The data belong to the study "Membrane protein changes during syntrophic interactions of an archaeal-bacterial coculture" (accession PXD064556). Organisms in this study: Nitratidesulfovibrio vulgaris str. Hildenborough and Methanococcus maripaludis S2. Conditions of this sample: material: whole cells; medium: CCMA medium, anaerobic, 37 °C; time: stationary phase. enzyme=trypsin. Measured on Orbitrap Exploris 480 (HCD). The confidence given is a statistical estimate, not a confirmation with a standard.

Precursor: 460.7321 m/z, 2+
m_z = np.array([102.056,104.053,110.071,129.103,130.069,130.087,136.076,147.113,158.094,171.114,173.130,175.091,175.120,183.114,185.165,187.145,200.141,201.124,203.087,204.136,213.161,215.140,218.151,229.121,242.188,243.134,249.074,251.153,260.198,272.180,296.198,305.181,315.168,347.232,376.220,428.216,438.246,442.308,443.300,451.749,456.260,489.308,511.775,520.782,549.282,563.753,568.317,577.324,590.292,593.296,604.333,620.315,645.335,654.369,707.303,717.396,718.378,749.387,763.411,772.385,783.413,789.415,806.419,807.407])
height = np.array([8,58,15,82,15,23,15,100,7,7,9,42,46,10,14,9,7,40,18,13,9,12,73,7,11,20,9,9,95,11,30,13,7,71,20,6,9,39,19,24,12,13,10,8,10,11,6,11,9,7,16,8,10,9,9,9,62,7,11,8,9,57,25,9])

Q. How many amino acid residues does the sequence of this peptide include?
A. It contains 9 residues.

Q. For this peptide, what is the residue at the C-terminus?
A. Residue: lysine (K).

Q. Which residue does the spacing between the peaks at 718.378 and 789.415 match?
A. The step is 71.037; alanine (A) has residue mass 71.037 and matches it.

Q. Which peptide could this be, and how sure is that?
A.
1) MANDIATGK, 99%

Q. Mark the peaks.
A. 104.053 -> immonium M, 129.103 -> y1-H2O+, 130.087 -> y1-NH3+, 147.113 -> y1+, 175.091 -> a2+, 203.087 -> b2+, 204.136 -> y2+, 305.181 -> y3+, 376.220 -> y4+, 489.308 -> y5+, 604.333 -> y6+, 718.378 -> y7+, 772.385 -> y8-NH3+, 789.415 -> y8+

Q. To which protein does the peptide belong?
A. Archaeal Lon protease (lon, Q6LY07, Methanococcus maripaludis), residues 383 to 391.

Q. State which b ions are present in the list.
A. b2.